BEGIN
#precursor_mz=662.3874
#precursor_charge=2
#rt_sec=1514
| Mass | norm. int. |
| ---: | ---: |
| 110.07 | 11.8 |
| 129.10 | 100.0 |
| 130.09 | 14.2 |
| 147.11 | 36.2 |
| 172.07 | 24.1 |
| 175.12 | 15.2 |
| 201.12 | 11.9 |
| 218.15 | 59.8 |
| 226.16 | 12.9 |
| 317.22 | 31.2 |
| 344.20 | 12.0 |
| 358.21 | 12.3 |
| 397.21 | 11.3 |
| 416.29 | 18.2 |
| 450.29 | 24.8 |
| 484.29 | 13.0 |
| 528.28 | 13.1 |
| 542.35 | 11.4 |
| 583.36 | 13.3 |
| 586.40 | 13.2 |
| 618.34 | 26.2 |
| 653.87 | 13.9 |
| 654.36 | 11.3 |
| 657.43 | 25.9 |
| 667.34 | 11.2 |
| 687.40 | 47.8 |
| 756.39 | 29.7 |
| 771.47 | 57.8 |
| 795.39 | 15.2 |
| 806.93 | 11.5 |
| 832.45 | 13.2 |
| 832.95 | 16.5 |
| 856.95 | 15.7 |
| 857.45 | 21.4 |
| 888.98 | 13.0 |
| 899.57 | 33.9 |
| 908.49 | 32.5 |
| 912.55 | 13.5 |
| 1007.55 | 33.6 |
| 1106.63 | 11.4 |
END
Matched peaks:
147.11  y1 +K
218.15  y2 +A
317.22  y3 +V
416.29  y4 +V
586.40  y6 +GI
657.43  y7 +A
771.47  y8 +N
899.57  y9 +K
450.29  y9 2+
542.35  y11 2+ +AL
667.34  b6
795.39  b8 +AG
908.49  b9 +I
1007.55  b10 +V
1106.63  b11 +V
129.10  y1-H2O
130.09  y1-NH3
201.12  y2-NH3
653.87  prec-NH3 2+
Sequence: [Gln->pyro-Glu]-QEALKNAGIVVAK [99%]
PTMs: cyclisation to pyroglutamate on the N-terminus | Precursor error: +3.4 ppm | Share of listed intensity explained: 61% | Bonds covered: 10 of 12 | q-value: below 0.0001 | Measured neutral mass: 1322.760 Da | Order taken from the database: Q1-E2, A3-L4
Looks chimeric with: KGENVIDILDLHEKEPKPVRGMK [z=4] - b5 528.28, y6 687.40, b7 756.39, y8 912.55

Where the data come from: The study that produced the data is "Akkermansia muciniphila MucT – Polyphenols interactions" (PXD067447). Sample from Akkermansia muciniphila ATCC BAA-835. Experimental condition: strain: MucT (ATCC BAA-835); material: cells; medium: basal medium; treatment: vehicle control; time: 21 h. The protease used was trypsin. Spectra were recorded on Orbitrap Exploris 480 using HCD fragmentation.